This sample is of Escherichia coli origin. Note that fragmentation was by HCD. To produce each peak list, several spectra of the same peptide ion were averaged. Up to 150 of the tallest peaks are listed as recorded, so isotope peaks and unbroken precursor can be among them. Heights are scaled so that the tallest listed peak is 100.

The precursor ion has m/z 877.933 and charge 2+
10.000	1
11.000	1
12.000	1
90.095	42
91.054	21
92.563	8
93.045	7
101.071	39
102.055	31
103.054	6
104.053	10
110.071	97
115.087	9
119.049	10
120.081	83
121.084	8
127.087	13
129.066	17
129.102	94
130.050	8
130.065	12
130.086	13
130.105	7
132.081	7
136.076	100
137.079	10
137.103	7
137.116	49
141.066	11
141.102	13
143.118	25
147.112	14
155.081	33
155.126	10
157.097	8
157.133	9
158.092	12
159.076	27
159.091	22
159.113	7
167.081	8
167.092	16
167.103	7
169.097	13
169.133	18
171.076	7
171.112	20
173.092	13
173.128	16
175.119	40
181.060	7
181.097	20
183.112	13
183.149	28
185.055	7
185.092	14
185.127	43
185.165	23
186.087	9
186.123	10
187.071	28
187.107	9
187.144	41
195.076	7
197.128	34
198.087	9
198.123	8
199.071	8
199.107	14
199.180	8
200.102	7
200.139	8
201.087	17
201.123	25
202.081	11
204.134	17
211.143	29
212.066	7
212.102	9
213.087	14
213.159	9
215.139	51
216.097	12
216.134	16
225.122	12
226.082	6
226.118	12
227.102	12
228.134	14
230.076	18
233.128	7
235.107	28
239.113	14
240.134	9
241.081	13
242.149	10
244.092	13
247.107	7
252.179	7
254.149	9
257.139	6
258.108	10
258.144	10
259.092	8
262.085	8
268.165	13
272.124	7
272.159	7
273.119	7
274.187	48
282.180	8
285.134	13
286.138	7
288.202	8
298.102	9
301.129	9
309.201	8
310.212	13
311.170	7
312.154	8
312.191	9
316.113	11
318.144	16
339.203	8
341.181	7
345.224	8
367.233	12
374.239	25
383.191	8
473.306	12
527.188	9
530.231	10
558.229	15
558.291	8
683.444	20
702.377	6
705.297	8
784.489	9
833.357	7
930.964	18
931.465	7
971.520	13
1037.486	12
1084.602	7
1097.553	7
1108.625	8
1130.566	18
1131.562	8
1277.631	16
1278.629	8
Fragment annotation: y1 175.119, y3 345.224, y6 702.377, y10 1130.566, y11 1277.631, y1-NH3 158.092, a2 235.107, Imm-E 102.055, Imm-F 120.081, Imm-F M+1 121.084, y10 M+1 1131.562, y11 M+1 1278.629
Proposed peptide: DFSKFGEIEEVELGR
Probability correct: 60%
Could also be: -